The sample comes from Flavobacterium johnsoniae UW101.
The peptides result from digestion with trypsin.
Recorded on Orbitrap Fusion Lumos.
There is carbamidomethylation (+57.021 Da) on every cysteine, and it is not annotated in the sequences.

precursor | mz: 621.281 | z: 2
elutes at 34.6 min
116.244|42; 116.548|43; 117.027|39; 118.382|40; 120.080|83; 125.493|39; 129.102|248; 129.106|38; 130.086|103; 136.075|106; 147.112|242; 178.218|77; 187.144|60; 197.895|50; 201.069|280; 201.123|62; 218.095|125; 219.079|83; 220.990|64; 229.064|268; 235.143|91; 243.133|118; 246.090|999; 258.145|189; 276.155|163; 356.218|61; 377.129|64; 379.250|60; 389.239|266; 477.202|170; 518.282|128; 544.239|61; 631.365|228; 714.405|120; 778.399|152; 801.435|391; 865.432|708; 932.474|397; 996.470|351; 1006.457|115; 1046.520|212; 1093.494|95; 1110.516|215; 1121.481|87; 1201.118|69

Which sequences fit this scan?
1. MNMSM[Oxidation]LEIEK (99%)

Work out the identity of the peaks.
b2 246.090
y7 865.432
y8-CH4SO 932.474
y7-CH4SO 801.435
y8 996.470
int. MS-H2O 201.069
b2-NH3 229.064
y3 389.239
y1-H2O 129.102
y1 147.112
y5 631.365
y9 1110.516
y9-CH4SO 1046.520
y2-H2O 258.145
int. SM[Oxidation]LE 477.202
y2 276.155
y6 778.399
y4 518.282
a2 218.095
y6-CH4SO 714.405
int. LE 243.133
y1-NH3 130.086
y9-NH3 1093.494
int. MS 219.079
b3 377.129
int. LEI 356.218

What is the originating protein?
Electron transport protein SCO1/SenC (Fjoh_1663, A5FJC0), residues 98 to 107.